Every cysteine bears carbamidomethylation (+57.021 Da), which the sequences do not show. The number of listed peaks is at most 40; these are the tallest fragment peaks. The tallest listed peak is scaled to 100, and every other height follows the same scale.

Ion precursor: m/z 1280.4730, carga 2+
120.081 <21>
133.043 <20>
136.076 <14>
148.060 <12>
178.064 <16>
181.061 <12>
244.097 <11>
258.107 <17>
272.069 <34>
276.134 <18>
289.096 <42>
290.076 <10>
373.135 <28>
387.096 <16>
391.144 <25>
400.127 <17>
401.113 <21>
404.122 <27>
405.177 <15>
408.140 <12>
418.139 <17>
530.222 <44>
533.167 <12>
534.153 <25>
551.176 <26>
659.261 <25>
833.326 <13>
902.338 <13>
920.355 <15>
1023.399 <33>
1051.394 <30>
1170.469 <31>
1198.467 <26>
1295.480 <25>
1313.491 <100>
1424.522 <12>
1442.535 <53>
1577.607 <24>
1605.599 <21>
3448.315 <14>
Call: EREDESSSMFDEYFQECQDE
Confidence: 99%
Alternatives: none found
PTMs: only the fixed ones
Molecular formula: C104H146N26O46S2
Calculated mass: 2558.9326 Da
Share of listed intensity explained: 85%
Bond coverage: 12 of 19
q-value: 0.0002
Observed mass: 2558.931 Da
Fragment ions: [(120.081, "imm. F"), (133.043, "imm. C(cam)"), (136.076, "imm. Y"), (148.060, "y1"), (258.107, "internal-QE"), (276.134, "internal-FQ"), (289.096, "internal-CQ"), (373.135, "y3-H2O"), (391.144, "y3"), (400.127, "internal-QEC-H2O"), (404.122, "internal-CQD"), (405.177, "internal-FQE"), (408.140, "internal-DEY"), (418.139, "internal-QEC"), (530.222, "b4"), (533.167, "y4-H2O"), (534.153, "y4-NH3"), (551.176, "y4"), (659.261, "b5"), (833.326, "b7"), (920.355, "b8"), (1023.399, "a9"), (1051.394, "b9"), (1170.469, "a10"), (1198.467, "b10"), (1295.480, "b11-H2O"), (1313.491, "b11"), (1424.522, "b12-H2O"), (1442.535, "b12"), (1577.607, "a13"), (1605.599, "b13")]

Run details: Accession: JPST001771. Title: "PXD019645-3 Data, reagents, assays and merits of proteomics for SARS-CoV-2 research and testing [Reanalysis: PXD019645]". Recorded for this sample: material: cells. Cleavage enzyme: trypsin. Acquired on Orbitrap Fusion Lumos.